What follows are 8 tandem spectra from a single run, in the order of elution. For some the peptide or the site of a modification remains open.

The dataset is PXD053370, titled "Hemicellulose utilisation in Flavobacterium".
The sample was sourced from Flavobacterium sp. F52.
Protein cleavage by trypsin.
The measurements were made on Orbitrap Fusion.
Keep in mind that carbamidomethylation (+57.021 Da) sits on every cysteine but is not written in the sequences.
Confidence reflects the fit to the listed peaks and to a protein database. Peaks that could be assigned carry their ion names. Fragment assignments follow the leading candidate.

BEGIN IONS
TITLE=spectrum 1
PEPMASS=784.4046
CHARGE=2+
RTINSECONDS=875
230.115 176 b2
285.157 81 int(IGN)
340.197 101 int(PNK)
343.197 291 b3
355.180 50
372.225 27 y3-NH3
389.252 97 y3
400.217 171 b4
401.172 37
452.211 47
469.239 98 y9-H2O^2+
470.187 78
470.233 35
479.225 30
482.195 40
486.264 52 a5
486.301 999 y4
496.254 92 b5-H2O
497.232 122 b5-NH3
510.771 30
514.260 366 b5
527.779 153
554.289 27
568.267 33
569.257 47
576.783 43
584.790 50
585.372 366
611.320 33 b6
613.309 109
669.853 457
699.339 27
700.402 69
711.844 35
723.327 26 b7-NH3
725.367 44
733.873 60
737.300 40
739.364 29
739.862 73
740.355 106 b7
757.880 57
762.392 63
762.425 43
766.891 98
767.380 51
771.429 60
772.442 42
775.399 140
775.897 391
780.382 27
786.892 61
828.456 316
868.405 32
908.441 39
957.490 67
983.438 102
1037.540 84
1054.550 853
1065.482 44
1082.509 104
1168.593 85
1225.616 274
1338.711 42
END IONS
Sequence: TQIGNPEGPDAPNKK picked at isotope +2, probability 0.99
Stretches of unproven order: T1-Q2, G8-A11, N13-K15

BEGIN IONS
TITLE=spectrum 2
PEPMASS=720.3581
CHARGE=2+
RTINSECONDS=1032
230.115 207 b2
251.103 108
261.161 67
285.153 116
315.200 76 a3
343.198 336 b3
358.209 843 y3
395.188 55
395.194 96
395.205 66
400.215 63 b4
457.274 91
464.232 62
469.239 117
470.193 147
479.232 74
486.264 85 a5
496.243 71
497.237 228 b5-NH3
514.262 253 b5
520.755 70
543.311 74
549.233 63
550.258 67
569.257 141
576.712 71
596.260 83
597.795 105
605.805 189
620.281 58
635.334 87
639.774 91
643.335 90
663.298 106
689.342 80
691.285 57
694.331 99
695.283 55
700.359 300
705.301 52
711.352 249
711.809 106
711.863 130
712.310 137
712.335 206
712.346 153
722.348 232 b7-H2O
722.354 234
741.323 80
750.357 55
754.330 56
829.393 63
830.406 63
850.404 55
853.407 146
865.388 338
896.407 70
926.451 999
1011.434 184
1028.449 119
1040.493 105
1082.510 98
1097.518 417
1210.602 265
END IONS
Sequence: TQIGNPEGPDAPNK picked at isotope +2, probability 0.55

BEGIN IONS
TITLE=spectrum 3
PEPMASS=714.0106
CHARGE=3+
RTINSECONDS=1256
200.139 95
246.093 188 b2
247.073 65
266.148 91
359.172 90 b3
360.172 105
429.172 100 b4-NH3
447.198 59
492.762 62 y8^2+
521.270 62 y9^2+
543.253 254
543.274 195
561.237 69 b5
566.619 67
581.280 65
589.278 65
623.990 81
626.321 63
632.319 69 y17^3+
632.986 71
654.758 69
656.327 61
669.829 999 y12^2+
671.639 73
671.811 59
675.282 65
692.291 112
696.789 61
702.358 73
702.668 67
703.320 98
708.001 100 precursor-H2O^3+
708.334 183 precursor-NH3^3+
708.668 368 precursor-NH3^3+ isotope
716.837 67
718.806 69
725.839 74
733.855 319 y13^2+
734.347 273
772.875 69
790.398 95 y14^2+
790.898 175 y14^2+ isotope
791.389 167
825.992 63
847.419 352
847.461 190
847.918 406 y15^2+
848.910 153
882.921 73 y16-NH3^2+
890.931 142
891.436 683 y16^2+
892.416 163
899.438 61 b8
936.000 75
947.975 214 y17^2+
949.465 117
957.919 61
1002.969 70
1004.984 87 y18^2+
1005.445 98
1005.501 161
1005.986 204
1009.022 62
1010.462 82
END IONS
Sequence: MNLSN(+0.98)LQPAEGSTHNQNKR, probability 0.80; or MNLSNLQ(+0.98)PAEGSTHNQNKR, probability 0.15
The peaks do not settle the modification site.

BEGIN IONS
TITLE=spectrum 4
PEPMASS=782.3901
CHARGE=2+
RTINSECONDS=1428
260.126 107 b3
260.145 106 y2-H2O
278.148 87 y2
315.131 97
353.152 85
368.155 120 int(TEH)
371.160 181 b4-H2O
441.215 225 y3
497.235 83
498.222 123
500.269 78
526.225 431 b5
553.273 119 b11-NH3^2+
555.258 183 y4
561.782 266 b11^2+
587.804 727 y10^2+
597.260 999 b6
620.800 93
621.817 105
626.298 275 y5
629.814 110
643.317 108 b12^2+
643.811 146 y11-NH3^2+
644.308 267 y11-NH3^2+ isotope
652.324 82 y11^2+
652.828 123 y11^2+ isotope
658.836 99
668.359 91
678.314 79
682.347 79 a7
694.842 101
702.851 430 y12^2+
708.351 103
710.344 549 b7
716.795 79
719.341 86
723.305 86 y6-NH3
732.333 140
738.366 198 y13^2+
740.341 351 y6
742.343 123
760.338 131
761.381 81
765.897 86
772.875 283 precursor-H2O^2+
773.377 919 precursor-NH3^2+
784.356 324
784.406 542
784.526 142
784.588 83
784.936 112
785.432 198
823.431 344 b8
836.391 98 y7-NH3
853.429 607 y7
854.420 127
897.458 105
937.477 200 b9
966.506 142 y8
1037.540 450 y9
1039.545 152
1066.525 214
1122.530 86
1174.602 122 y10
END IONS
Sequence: SATEHAILNANYMK picked at isotope +1, probability 0.90
Stretches of unproven order: M13-K14

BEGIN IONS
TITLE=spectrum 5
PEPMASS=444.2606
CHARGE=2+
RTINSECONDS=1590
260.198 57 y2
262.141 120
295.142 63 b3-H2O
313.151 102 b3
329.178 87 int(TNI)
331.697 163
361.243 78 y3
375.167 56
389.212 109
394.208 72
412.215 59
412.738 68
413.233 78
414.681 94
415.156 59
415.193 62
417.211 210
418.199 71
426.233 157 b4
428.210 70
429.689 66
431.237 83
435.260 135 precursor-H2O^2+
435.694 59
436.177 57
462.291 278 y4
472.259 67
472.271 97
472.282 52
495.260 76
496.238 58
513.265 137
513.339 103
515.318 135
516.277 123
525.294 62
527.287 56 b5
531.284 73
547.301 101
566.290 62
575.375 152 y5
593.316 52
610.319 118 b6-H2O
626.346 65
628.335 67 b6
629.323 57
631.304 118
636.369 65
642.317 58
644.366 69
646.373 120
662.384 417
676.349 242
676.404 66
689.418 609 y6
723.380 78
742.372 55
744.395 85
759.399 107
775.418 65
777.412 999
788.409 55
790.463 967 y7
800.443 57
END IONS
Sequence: PTNITTIK, probability 0.99
Stretches of unproven order: I7-K8

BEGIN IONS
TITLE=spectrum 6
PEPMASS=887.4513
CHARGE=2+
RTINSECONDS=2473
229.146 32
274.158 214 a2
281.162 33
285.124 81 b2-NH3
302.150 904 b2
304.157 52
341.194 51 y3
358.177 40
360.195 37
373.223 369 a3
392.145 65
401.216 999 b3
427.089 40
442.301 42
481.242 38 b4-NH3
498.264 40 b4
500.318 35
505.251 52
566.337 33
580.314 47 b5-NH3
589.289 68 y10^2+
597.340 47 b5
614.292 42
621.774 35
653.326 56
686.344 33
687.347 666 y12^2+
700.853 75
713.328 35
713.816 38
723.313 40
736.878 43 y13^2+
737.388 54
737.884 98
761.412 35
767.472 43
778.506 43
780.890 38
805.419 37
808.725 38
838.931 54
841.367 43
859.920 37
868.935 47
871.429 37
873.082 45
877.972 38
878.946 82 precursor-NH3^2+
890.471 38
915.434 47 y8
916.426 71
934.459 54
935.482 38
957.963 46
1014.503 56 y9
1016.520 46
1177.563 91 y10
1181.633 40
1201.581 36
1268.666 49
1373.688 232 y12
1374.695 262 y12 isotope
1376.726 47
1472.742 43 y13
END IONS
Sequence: (+26.02)-QFVPVYVTENMVGHK, probability 0.85
Stretches of unproven order: Q1-F2, T8-V12, G13-K15

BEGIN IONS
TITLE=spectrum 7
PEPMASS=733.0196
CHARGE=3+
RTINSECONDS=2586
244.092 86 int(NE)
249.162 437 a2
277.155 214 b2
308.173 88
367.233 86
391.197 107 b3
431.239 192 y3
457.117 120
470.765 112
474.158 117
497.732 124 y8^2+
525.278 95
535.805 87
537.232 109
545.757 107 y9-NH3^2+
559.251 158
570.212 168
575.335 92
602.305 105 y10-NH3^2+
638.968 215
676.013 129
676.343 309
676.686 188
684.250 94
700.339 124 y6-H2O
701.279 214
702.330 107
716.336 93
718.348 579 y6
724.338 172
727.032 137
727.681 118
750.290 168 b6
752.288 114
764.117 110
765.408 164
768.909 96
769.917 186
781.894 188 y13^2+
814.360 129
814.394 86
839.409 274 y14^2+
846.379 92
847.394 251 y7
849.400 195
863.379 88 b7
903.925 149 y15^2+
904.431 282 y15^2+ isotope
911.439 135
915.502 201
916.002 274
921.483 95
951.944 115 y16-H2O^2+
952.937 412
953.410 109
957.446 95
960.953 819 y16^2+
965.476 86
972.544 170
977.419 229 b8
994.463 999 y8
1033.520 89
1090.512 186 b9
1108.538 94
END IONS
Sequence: YINEN(+0.98)DINLIFETADHFK, probability 0.98
Stretches of unproven order: Y1-I2, T13-D15, H16-K18

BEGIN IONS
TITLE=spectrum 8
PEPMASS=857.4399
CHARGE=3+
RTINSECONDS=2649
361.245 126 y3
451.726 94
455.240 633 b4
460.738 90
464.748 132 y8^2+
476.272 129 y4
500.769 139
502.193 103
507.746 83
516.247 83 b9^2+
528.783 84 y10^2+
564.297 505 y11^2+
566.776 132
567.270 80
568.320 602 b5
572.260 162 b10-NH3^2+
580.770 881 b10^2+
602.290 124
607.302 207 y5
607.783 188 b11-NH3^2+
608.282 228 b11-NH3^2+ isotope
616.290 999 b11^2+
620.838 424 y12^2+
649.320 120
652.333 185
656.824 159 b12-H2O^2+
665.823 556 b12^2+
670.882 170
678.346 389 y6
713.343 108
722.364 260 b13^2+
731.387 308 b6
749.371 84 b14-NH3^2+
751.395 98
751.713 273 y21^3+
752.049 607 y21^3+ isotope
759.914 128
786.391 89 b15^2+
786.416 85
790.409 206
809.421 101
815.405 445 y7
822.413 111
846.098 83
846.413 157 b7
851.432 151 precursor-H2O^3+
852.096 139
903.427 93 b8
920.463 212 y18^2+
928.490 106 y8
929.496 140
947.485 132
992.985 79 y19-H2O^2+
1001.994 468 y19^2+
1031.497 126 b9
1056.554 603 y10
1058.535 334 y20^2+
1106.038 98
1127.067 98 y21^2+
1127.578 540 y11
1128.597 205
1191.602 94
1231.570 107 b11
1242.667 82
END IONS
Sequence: GFLHLYN(+0.98)GQEAVLAGALHAMDLTK, probability 0.99
Stretches of unproven order: G1-L3, L22-K24